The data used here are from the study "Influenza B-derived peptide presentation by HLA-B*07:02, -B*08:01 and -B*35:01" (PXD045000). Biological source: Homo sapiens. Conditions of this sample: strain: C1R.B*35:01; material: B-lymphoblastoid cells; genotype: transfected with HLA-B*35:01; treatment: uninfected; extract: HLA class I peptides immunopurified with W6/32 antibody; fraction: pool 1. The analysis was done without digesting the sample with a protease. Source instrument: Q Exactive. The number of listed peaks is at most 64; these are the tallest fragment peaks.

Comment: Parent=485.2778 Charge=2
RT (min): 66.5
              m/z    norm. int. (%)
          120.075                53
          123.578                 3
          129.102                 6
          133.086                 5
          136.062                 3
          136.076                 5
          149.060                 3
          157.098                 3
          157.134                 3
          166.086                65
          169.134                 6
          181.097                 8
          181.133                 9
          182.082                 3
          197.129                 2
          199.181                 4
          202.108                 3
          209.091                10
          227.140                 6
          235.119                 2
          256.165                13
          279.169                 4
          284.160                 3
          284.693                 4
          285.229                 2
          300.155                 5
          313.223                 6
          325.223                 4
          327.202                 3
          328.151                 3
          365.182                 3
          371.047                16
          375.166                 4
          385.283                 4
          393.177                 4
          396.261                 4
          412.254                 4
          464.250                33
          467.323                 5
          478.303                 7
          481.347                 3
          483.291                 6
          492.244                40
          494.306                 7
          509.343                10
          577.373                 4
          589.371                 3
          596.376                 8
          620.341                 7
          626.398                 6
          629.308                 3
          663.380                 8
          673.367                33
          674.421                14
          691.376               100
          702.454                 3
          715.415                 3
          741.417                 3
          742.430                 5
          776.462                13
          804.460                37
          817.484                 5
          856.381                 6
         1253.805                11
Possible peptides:
  [Gln->pyro-Glu]-QPSPVKAIF: confident, 99%
Modifications: cyclisation to pyroglutamate on the N-terminus
Backbone bonds with an ion: 7 of 8
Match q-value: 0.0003
Stretches of unproven order: Q1-P2
Assigned peaks:
y1: 166.086
internal PV-CO: 169.134
a2: 181.097
internal PV: 197.129
b2: 209.091
y2: 279.169
internal SPV: 284.160
internal KAI: 313.223
internal PVK: 325.223
a4: 365.182
b4-H2O: 375.166
b4: 393.177
internal PVKA: 396.261
internal SPVK: 412.254
a5: 464.250
y4: 478.303
b5: 492.244
internal PVKAI: 509.343
y5: 577.373
b6: 620.341
a7: 663.380
b7-H2O: 673.367
y6: 674.421
b7: 691.376
a8: 776.462
b8: 804.460